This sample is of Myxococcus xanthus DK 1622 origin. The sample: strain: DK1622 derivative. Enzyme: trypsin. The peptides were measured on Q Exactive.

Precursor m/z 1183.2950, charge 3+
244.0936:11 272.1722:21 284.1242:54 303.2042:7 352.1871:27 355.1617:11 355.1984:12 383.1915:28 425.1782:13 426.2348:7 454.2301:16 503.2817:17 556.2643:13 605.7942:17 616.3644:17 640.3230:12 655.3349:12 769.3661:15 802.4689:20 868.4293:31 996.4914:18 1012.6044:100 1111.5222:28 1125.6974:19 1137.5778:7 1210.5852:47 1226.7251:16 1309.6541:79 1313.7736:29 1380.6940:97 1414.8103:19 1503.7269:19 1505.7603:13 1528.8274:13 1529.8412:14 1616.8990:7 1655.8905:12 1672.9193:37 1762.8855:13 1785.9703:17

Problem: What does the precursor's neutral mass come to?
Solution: Multiplying (m/z − 1.00728) by 3 gives a neutral mass of 3546.863 Da.

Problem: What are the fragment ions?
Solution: 303.2042 is y3 +GVK | 503.2817 is y5 +AE | 616.3644 is y6 +L | 802.4689 is y8 +SV | 1012.6044 is y10 +PI | 1125.6974 is y11 +L | 1226.7251 is y12 +T | 1313.7736 is y13 +S | 1414.8103 is y14 +T | 1672.9193 is y17 +GSN | 640.3230 is b5 | 769.3661 is b6 +E | 868.4293 is b7 +V | 996.4914 is b8 +Q | 1111.5222 is b9 +D | 556.2643 is b9++ | 1210.5852 is b10 +V | 605.7942 is b10++ | 1309.6541 is b11 +V | 655.3349 is b11++ | 1380.6940 is b12 +A | 1762.8855 is b16 | 1655.8905 is y17-NH3 | 244.0936 is int(QD) | 284.1242 is int(APD) | 355.1617 is int(APDA) | 383.1915 is int(VAPD)

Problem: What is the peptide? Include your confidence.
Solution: HQVFQEVQDVVAPDAVLGSNTSTLPISVLAEGVK (0.99)